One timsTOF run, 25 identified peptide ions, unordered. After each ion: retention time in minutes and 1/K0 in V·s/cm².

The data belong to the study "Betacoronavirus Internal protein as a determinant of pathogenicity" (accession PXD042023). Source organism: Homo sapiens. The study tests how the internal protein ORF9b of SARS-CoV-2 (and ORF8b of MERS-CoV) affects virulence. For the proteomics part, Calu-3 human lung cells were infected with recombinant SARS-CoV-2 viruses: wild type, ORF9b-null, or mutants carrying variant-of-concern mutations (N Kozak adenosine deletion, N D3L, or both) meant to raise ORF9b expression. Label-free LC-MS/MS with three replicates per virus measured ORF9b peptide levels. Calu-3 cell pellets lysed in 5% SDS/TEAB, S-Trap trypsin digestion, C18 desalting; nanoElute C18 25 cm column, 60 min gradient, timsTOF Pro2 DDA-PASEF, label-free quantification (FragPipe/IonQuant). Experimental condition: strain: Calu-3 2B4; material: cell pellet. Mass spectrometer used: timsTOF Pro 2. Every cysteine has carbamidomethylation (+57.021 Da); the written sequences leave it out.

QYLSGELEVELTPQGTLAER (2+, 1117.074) RT 44.5 min; 1/K0 = 1.271
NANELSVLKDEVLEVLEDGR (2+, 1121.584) RT 53.8 min; 1/K0 = 1.263
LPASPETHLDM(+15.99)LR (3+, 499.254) RT 27.9 min; 1/K0 = 0.848
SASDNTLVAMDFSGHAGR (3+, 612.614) RT 32.7 min; 1/K0 = 0.891
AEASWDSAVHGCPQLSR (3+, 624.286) RT 28.1 min; 1/K0 = 0.849
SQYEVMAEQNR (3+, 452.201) RT 19.3 min; 1/K0 = 0.748
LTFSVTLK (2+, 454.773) RT 37.3 min; 1/K0 = 0.812
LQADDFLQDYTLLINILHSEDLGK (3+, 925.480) RT 57.8 min; 1/K0 = 1.135
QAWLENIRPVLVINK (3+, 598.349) RT 43.9 min; 1/K0 = 0.856
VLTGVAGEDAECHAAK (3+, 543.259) RT 17.6 min; 1/K0 = 0.818
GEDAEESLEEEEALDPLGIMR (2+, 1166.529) RT 50.2 min; 1/K0 = 1.279
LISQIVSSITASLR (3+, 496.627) RT 51.2 min; 1/K0 = 0.834
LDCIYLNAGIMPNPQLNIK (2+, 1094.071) RT 47.8 min; 1/K0 = 1.248
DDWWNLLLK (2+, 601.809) RT 54.1 min; 1/K0 = 0.928
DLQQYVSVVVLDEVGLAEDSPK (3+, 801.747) RT 56.8 min; 1/K0 = 1.079
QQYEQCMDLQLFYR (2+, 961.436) RT 43.4 min; 1/K0 = 1.165
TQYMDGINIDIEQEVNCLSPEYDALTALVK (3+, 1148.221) RT 56.9 min; 1/K0 = 1.150
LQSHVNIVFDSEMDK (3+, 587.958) RT 33.4 min; 1/K0 = 0.829
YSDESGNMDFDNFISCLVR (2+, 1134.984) RT 52.8 min; 1/K0 = 1.224
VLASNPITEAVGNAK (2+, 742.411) RT 35.4 min; 1/K0 = 1.041
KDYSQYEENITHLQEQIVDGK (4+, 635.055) RT 38.9 min; 1/K0 = 0.872
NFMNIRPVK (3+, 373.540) RT 24.8 min; 1/K0 = 0.732
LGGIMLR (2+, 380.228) RT 27.1 min; 1/K0 = 0.754
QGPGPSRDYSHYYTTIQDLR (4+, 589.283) RT 32.7 min; 1/K0 = 0.894
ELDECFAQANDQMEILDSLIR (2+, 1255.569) RT 53.4 min; 1/K0 = 1.309